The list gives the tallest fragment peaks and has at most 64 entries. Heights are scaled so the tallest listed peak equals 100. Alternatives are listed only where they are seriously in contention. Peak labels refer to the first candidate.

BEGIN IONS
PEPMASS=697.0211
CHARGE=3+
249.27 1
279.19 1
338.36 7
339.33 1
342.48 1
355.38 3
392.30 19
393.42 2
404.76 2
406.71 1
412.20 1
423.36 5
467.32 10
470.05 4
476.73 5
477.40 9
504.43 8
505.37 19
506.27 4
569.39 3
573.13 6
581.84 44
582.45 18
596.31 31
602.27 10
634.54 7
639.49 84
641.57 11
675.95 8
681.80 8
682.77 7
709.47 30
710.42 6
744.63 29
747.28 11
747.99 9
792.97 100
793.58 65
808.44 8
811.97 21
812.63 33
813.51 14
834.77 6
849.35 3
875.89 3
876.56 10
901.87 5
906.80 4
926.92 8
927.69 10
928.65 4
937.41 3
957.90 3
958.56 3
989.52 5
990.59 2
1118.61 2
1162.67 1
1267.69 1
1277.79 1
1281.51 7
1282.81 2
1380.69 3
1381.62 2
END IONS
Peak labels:
m/z 338.36: y2
m/z 467.32: y3
m/z 596.31: y4
m/z 709.47: y5
m/z 355.38: y5(2+)
m/z 808.44: y6
m/z 937.41: y7
m/z 1162.67: y9
m/z 581.84: y9(2+)
m/z 1277.79: y10
m/z 639.49: y10(2+)
m/z 744.63: y12(2+)
m/z 792.97: y13(2+)
m/z 392.30: b3
m/z 505.37: b4
m/z 602.27: b5
m/z 812.63: b7
m/z 927.69: b8
m/z 641.57: b11(2+)
m/z 1380.69: b12
m/z 747.28: b13(2+)
m/z 811.97: b14(2+)
m/z 876.56: b15(2+)
m/z 477.40: a4
m/z 393.42: b3 isotope
m/z 506.27: b4 isotope
m/z 710.42: y5 isotope
m/z 813.51: b7 isotope
m/z 928.65: b8 isotope
m/z 1381.62: b12 isotope
Interpretation: LYDLPPLDPQEVIEEYR (high, 99%)
Elemental formula: C96H145N21O31
Calculated mass: 2088.0415 Da
Precursor error: -0.0 ppm
Explained intensity: 72%
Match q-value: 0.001
Source protein: Adenylosuccinate synthetase (purA, B1XIL5)
Location: 174-190
Neutral mass: 2088.041 Da
Residues the ladder does not order: L1-D3, P6-L7, P9-Q10, Y16-R17

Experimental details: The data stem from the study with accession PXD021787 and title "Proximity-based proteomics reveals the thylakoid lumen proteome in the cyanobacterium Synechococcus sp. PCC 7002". The study's record names Synechococcus sp. and Picosynechococcus sp. PCC 7002. The sample: strain: PCC 7002; material: cells; medium: A+ medium, 37 °C, continuous light; treatment: biotin-phenol 2.5 mM 30 min then H2O2 10 mM 1 min (APEX2 labelling); extract: streptavidin enrichment of biotinylated proteins, on-bead trypsin digest. Digestion was done with trypsin. Which instrument? Q Exactive HF-X. MS2 resolution: low (0.5 m/z tolerance).